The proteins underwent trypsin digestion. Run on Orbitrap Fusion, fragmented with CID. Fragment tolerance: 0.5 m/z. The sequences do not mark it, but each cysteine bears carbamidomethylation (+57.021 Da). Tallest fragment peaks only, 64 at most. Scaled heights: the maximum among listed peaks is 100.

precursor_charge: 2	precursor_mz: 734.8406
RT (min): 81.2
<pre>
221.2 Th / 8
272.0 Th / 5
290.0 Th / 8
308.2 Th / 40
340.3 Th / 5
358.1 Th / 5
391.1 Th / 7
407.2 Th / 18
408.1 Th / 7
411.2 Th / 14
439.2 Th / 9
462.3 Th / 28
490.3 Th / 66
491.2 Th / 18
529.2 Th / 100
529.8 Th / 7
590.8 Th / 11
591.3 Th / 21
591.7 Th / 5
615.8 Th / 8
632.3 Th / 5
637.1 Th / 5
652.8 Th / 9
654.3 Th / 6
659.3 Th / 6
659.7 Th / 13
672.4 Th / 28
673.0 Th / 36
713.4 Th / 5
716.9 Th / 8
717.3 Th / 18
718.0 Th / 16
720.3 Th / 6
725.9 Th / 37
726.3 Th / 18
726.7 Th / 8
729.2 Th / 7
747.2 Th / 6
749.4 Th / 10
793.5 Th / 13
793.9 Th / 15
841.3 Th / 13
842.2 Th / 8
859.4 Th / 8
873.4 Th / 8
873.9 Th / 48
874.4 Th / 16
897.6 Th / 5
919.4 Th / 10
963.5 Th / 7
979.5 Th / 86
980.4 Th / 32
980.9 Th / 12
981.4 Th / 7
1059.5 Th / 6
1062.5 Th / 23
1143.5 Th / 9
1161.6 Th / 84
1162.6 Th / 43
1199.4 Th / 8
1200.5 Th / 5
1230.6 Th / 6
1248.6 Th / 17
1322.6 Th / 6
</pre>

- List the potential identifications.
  {"GIVGYTEDQVVSSD": 0.99}

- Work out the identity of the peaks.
  221.2 y2, 308.2 y3, 407.2 y4, 408.1 y4 M+1, 462.3 a5, 490.3 b5, 491.2 b5 M+1, 591.3 b6, 720.3 b7, 725.9 prec-H2O++, 749.4 y7, 963.5 b9, 979.5 y9, 980.4 y9 M+1, 1062.5 b10, 1161.6 b11, 1162.6 b11 M+1, 1199.4 y11, 1200.5 y11 M+1, 1230.6 b12-H2O, 1248.6 b12

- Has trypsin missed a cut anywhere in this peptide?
  Zero missed sites.